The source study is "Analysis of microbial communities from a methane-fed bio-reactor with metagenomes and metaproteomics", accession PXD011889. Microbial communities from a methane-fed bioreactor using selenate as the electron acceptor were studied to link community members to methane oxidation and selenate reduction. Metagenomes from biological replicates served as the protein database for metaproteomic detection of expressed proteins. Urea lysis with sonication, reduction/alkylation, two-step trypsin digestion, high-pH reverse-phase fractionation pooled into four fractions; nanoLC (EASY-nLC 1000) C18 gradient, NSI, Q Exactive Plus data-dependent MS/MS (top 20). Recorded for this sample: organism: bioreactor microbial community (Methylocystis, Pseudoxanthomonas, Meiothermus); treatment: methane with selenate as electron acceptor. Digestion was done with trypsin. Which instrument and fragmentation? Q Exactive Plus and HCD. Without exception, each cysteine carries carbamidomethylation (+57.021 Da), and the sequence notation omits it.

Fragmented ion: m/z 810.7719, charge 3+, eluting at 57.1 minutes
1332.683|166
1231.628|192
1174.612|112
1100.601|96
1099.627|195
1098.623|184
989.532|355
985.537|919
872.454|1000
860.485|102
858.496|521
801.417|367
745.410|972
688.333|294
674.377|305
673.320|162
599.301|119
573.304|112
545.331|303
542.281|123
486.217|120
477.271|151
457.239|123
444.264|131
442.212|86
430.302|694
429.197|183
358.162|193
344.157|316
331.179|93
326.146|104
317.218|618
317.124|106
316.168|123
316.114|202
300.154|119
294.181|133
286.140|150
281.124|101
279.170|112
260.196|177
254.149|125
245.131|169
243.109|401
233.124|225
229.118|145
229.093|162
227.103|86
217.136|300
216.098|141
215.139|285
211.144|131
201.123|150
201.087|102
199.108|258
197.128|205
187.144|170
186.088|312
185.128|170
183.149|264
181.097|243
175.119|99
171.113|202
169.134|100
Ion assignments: 260.196 y2; 317.218 y3; 430.302 y4; 545.331 y5; 674.377 y6; 745.410 y7; 858.496 y8; 989.532 y9; 1174.612 y11; 1231.628 y12; 1332.683 y13; 331.179 b3; 444.264 b4; 573.304 b5; 688.333 b6; 801.417 b7; 872.454 b8; 985.537 b9; 1098.623 b10; 171.113 int. LG; 185.128 int. IA; 186.088 int. GQ; 187.144 int. LT-28; 197.128 int. LT-18; 201.087 int. AE; 201.123 int. DI-28; 215.139 int. LT; 216.098 int. TGG; 217.136 int. ML-28; 229.118 int. DI; 243.109 int. GGQ; 245.131 int. ML; 286.140 int. DLG; 300.154 int. DIA; 316.114 int. AED; 316.168 int. AML; 344.157 int. TGGQ; 358.162 int. LED; 429.197 int. EDIA; 1099.627 b10 isotope
Top hit: KAMLEDIAILTGGQMIAEDLGIK
Confidence: 99%
Modified residues: none; Theoretical neutral mass: 2429.2910 Da; Mass error: +1.2 ppm; Share of listed intensity explained: 78%; Bonds covered: 18 of 22